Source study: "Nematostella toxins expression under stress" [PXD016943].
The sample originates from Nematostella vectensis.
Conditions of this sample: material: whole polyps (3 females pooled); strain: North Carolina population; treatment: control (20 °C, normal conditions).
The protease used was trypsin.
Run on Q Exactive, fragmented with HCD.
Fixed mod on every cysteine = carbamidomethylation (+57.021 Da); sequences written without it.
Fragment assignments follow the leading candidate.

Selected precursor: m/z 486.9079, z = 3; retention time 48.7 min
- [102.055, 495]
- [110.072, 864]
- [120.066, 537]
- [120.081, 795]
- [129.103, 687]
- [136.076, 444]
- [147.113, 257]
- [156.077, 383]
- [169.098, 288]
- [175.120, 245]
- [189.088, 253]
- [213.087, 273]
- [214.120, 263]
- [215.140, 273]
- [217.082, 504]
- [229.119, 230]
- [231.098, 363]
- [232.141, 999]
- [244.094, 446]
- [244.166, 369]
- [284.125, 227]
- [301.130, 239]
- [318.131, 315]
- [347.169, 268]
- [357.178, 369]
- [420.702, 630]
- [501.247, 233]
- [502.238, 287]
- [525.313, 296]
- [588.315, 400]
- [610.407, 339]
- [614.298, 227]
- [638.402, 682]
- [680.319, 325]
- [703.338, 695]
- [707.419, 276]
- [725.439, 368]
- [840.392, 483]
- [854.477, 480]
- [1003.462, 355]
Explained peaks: 175.120 -> y1 +R; 232.141 -> y2 +G; 347.169 -> y3 +D; 588.315 -> y5 +LQ; 703.338 -> y6 +D; 840.392 -> y7 +H; 420.702 -> y7++; 1003.462 -> y8 +Y; 502.238 -> y8++; 680.319 -> y11++ +NEL; 214.120 -> b2 +VN; 614.298 -> y10-H2O++; 357.178 -> internal NEL; 102.055 -> Imm-E; 110.072 -> Imm-H; 136.076 -> Imm-Y
Plausible peptides: {"VNELYHDLQDGR": "99%"}
PTMs: none | Chemical formula: C62H95N19O22 | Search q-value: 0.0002 | Species: Nematostella vectensis | Residues the ladder does not order: E3-L4, L8-Q9